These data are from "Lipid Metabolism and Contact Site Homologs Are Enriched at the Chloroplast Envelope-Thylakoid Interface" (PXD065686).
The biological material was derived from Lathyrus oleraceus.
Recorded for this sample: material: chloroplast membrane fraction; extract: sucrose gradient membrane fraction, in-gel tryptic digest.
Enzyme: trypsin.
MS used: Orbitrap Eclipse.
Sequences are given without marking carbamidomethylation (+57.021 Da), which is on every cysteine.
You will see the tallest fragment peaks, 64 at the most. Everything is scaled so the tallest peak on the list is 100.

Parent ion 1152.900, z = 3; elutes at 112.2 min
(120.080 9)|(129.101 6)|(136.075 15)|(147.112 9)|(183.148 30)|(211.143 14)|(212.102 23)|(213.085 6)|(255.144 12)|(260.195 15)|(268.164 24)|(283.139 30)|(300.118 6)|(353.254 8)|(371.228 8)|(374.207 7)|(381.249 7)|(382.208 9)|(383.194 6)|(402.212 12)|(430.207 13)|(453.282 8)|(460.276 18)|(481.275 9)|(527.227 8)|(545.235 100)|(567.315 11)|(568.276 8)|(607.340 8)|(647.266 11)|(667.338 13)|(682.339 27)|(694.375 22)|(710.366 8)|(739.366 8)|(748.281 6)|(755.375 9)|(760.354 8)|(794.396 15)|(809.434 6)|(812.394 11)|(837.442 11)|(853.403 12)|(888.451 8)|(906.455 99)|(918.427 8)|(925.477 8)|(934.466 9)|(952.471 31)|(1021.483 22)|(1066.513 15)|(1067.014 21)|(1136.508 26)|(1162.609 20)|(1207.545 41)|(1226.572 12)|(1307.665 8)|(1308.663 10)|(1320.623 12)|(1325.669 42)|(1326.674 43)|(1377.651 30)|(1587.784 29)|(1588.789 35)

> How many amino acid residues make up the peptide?
Number of residues: 35.

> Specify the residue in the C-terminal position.
K, that is, lysine.

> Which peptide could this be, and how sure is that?
VGGGPLGEGLDPLYPGGAFDPLGLADDPDSFAELK (near certain, 99%)

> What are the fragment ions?
120.08 immonium F
129.10 a2
136.08 immonium Y
147.11 y1
183.15 int(PL-CO)
211.14 int(PL)
212.10 int(GGP)
213.09 int(DP)
260.20 y2
268.16 int(GPL)
283.14 int(PGGA)
300.12 int(PDS)
371.23 y3-H2O
374.21 int(PLY)
381.25 int(PLGL)
383.19 int(GLDP)
430.21 int(PGGAF)
453.28 a6
460.28 y4
481.28 b6
545.24 int(PGGAFD)
567.32 int(PLGEGL)
607.34 y5
647.27 int(PDSFAE)
667.34 b8
694.38 y6
794.40 y15^2
837.44 b10
888.45 y8-H2O
906.46 y8
934.47 b11-H2O
952.47 b11
1021.48 y9
1066.51 y21^2
1067.01 y21^2 iso1
1136.51 y10
1162.61 b13
1207.55 y11
1307.67 b14-H2O
1308.66 b14-H2O iso1
1320.62 y12
1325.67 b14
1326.67 b14 iso1
1377.65 y13
1587.78 y15
1588.79 y15 iso1